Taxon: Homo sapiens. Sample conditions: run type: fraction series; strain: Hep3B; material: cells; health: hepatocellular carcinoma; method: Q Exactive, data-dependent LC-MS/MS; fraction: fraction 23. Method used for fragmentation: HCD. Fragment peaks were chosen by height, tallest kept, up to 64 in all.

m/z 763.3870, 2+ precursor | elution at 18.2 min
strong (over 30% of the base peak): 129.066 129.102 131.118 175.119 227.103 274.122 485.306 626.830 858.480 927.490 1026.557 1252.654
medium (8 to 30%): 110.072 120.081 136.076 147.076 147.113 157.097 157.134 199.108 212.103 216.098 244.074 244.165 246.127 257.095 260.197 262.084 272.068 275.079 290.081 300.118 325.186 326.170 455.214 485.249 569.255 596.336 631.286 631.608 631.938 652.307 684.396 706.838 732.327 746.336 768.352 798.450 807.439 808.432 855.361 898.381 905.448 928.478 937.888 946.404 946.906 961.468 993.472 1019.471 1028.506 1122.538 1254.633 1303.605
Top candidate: IC(+57.02)PEVENAQPGALK (confident, 99%)
Molecular formula: C65H108N18O22S
Calculated monoisotopic mass: 1524.7606 Da
Share of listed intensity explained: 38%
Bonds covered: 7 of 13
Protein match: Medium-chain acyl-CoA ligase ACSF2, mitochondrial (ACSF2, Q96CM8)
Protein positions: 193-206
Explained peaks:
| m/z | ion |
|---|---|
| 129.102 | y1-H2O |
| 147.113 | y1 |
| 246.127 | a2 |
| 260.197 | y2 |
| 274.122 | b2 |
| 326.170 | int(PEV) |
| 455.214 | int(PEVE) |
| 485.306 | y5 |
| 569.255 | int(PEVEN) |
| 596.336 | y6-NH3 |
| 626.830 | y12++ |
| 798.450 | y8 |
| 927.490 | y9 |
| 1026.557 | y10 |
| 1252.654 | y12 |